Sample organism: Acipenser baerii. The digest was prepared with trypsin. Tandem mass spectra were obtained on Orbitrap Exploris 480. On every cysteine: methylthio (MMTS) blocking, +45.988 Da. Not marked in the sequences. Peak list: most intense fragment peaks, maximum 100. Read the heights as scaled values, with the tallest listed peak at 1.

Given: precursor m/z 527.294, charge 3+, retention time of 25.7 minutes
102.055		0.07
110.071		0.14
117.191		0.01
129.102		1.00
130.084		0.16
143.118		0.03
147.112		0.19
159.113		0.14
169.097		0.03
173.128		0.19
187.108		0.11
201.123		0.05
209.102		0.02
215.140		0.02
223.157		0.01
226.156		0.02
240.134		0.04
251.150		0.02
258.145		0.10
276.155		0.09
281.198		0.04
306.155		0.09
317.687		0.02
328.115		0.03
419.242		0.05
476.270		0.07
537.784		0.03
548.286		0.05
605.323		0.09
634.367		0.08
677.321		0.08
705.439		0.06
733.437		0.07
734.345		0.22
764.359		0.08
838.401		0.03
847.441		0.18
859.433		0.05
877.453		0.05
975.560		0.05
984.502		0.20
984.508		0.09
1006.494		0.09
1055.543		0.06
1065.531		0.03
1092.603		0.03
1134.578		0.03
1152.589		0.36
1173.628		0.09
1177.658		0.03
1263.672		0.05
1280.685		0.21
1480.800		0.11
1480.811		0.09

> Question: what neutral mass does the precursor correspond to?
1578.860 Da, obtained as 3 × (m/z − 1.00728).

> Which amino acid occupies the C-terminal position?
Lysine (K).

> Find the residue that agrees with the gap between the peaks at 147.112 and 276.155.
The distance between the peaks is 129.043, which fits the residue mass of glutamate (E), 129.043.

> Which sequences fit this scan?
VSLKPAHIEESLEK (99%)

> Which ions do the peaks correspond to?
y1-H2O (129.102); y10 (1152.589); y11 (1280.685); y8 (984.502); y1 (147.112); int(SL-CO) (173.128); y7 (847.441); y1-NH3 (130.084); immonium H (110.071); a2 (159.113); y13 (1480.800); b2 (187.108); y2-H2O (258.145); b11-H2O (1173.628); y2 (276.155); int(PAH) (306.155); int(PAHIEE) (677.321); immonium E (102.055); y4 (476.270); b7 (733.437); y9 (1055.543); a7 (705.439); int(PAHI) (419.242); b9 (975.560); int(SL) (201.123); y11-NH3 (1263.672); int(PAHIE) (548.286); y10-H2O (1134.578); b2-H2O (169.097); int(HI) (251.150); int(AH) (209.102); int(KP) (226.156); int(HI-CO) (223.157)

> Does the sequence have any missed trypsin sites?
None were missed.

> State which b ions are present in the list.
b2, b7 and b9.